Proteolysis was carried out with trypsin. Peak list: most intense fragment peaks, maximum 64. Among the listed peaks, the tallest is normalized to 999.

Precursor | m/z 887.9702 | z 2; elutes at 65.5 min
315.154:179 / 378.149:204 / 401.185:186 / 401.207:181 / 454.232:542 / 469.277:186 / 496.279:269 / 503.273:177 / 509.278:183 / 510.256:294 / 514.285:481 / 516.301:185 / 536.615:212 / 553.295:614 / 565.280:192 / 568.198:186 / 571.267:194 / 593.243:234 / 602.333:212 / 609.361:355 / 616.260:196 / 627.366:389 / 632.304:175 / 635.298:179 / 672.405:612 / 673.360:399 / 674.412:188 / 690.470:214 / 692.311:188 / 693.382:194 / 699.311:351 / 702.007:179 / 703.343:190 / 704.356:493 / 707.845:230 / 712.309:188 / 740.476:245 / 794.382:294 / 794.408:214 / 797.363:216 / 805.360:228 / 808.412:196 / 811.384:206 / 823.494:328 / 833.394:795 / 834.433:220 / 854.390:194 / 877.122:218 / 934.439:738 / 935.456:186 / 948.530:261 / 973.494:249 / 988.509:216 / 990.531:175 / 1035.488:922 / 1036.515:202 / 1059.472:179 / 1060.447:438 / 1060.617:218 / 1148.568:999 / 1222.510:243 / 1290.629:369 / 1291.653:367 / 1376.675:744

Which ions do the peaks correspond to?
602.333 is y5; 673.360 is y6 +A; 833.394 is y7 +C[Carbamidomethyl]; 934.439 is y8 +T; 1035.488 is y9 +T; 1148.568 is y10 +L; 1376.675 is y12 +DI; 514.285 is b5; 627.366 is b6 +I; 496.279 is b5-H2O; 609.361 is b6-H2O; 823.494 is b8-H2O

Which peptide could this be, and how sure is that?
LTAIDILTTC[Carbamidomethyl]AADIQR, 0.99